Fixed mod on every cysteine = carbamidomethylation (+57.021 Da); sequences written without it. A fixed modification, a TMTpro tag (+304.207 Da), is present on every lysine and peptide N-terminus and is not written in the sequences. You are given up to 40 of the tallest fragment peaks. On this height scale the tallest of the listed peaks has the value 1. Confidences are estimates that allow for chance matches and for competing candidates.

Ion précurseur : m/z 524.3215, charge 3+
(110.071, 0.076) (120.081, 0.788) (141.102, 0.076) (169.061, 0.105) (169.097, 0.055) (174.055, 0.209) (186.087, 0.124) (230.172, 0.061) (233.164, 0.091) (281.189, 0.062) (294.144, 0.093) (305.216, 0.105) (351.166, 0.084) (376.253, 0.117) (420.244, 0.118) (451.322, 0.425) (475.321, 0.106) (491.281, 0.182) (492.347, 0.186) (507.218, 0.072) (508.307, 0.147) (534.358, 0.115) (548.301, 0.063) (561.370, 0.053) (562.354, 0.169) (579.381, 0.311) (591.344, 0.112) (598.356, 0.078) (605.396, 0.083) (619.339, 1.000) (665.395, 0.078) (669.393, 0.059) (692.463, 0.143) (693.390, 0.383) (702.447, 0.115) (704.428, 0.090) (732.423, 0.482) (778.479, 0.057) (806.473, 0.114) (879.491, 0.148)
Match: DAQIFIQK
Assignment confidence: 0.50
Lower-ranked matches: DAQLFIQK (prob. 0.50)
Leucine and isoleucine cannot be told apart here.
Neutral mass: 1569.943 Da
Ion assignments for the leading candidate: imm. F 120.081; whole tag 305.216; b1 420.244; y1 451.322; b2 491.281; y2-H2O 561.370; y2-NH3 562.354; y2 579.381; a3 591.344; b3 619.339; y3 692.463; a4 704.428; b4 732.423; b5 879.491

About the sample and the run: Sample origin: Homo sapiens. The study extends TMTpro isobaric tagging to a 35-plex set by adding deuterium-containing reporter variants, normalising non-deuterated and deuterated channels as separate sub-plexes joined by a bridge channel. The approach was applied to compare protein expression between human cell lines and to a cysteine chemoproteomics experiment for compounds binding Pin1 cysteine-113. Recorded for this sample: material: cells. The digesting enzyme was trypsin. Precursor fragmentation: HCD.